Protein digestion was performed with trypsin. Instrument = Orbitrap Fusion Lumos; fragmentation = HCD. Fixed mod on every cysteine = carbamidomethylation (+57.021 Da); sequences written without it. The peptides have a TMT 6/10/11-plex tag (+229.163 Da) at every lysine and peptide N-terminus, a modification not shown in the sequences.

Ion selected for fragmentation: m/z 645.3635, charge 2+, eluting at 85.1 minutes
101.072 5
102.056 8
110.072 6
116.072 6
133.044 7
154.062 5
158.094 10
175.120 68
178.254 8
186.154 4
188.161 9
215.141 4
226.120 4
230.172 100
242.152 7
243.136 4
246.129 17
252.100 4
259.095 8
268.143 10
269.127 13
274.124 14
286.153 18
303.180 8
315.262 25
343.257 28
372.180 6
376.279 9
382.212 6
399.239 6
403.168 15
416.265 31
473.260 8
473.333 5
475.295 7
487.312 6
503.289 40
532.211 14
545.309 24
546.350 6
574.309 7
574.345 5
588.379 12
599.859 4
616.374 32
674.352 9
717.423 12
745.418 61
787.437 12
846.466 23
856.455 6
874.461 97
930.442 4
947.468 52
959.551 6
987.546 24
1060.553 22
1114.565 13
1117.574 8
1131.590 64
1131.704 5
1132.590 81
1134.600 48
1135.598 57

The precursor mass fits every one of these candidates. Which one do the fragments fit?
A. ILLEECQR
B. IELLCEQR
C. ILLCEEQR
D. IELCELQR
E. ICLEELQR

ICLEELQR, option E.

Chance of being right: 0.99
Annotated peaks: 230.172 (cleaved tag) | 874.461 (b5) | 175.120 (y1) | 745.418 (b4) | 947.468 (y7) | 503.289 (b2) | 616.374 (b3) | 416.265 (y3) | 343.257 (b1) | 315.262 (a1) | 987.546 (b6) | 545.309 (y4) | 846.466 (a5) | 286.153 (y2-NH3) | 246.129 (CL-CO internal) | 403.168 (CLE internal) | 532.211 (CLEE internal) | 274.124 (CL internal) | 588.379 (a3) | 787.437 (y6) | 717.423 (a4) | 158.094 (y1-NH3) | 674.352 (y5) | 303.180 (y2) | 102.056 (imm(E)) | 259.095 (EE internal) | 242.152 (LQ internal) | 133.044 (imm(C(cam))) | 475.295 (a2) | 399.239 (y3-NH3) | 372.180 (LEE internal) | 959.551 (a6) | 856.455 (b5-H2O) | 101.072 (imm(Q)) | 243.136 (LE internal) | 930.442 (y7-NH3) | 215.141 (LE-CO internal)